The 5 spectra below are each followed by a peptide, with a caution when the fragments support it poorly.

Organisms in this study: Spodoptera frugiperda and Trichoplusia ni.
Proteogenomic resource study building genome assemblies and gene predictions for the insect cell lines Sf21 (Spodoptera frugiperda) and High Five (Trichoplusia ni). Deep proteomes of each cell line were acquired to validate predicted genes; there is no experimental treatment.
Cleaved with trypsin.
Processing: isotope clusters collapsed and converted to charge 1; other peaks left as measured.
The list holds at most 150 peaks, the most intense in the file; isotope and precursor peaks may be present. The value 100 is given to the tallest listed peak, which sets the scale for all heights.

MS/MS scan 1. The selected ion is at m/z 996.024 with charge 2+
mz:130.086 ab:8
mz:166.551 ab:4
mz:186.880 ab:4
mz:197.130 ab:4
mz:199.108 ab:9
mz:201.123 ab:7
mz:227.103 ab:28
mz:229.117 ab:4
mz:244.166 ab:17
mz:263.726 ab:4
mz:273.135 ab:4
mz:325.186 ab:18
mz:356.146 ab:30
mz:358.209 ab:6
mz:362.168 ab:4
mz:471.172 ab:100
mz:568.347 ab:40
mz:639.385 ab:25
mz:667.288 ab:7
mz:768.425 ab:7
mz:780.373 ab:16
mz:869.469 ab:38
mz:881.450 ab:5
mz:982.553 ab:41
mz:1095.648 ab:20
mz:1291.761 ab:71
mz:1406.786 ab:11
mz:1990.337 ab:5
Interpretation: no confident match

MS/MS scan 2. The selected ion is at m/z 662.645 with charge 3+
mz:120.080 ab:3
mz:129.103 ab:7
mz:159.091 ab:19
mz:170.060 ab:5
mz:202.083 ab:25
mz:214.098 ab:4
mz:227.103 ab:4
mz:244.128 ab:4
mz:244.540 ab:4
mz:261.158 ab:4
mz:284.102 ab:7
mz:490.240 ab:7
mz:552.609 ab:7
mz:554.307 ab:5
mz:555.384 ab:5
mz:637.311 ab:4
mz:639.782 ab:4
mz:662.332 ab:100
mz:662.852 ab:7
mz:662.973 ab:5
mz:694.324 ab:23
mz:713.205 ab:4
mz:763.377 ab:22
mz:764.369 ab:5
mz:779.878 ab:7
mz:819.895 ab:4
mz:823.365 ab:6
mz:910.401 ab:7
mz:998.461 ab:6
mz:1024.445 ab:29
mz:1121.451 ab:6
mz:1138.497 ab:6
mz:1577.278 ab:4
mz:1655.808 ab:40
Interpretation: SNEPPKLTTNFDHDENK - very likely, 85%; another sequence or form - long shot, 15%
Molecular formula: C84H128N24O32
Explained peaks:
- y2, 261.158
- y13²⁺, 779.878
- y14, 1655.808
- y14³⁺, 552.609
- b2, 202.083
- y1-H2O, 129.103
- y2-NH3, 244.128
- y14-NH3²⁺, 819.895
- imm(F), 120.080

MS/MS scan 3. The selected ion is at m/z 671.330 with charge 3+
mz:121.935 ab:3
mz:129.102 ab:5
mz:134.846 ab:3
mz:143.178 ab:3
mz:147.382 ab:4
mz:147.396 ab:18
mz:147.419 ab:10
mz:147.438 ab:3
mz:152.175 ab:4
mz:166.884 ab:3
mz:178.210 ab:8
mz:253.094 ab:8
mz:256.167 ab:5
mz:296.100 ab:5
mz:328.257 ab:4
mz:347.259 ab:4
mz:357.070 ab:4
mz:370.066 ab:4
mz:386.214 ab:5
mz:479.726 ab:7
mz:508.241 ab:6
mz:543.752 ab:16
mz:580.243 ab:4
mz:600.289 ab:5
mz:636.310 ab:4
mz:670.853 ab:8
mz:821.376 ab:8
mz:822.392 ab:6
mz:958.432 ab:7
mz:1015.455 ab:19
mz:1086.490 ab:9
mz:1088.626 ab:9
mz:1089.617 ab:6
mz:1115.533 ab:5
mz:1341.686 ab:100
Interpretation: no peptide assigned

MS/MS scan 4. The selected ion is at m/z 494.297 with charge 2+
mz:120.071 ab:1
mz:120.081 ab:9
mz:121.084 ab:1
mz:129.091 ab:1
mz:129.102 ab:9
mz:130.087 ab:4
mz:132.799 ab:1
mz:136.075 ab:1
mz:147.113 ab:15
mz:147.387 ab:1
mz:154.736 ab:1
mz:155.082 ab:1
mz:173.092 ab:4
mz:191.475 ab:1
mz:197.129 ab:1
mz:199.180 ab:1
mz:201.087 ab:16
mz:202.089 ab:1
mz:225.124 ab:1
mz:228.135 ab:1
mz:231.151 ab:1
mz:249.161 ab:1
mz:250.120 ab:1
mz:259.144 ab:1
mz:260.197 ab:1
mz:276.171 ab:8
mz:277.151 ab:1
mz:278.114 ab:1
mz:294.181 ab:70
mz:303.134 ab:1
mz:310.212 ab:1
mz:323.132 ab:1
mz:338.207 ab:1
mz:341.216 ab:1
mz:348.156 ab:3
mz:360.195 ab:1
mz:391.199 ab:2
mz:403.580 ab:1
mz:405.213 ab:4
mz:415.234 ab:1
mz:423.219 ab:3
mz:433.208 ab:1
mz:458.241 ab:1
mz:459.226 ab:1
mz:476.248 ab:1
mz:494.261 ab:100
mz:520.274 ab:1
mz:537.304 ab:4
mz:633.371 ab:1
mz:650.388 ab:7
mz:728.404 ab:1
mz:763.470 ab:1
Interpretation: (-17.03)-QLLDFKIK - likely, 80%; another sequence or form - long shot, 20%
Explained peaks:
- y1, 147.113
- y2, 260.197
- y5, 650.388
- y6, 763.470
- b2, 225.124
- b3, 338.207
- b6, 728.404
- y1-H2O, 129.102
- y1-NH3, 130.087
- a2, 197.129
- a3, 310.212
- int DFK, 391.199
- imm(F), 120.081
- imm(F)+i, 121.084

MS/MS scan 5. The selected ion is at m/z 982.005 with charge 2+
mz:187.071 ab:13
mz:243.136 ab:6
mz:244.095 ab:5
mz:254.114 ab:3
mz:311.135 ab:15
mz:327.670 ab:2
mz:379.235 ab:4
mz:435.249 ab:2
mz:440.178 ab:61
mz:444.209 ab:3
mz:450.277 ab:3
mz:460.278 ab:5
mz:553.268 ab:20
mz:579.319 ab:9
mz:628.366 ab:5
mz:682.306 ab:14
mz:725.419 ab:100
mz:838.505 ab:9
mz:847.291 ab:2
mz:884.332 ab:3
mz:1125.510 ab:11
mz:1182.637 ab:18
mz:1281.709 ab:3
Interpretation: not identified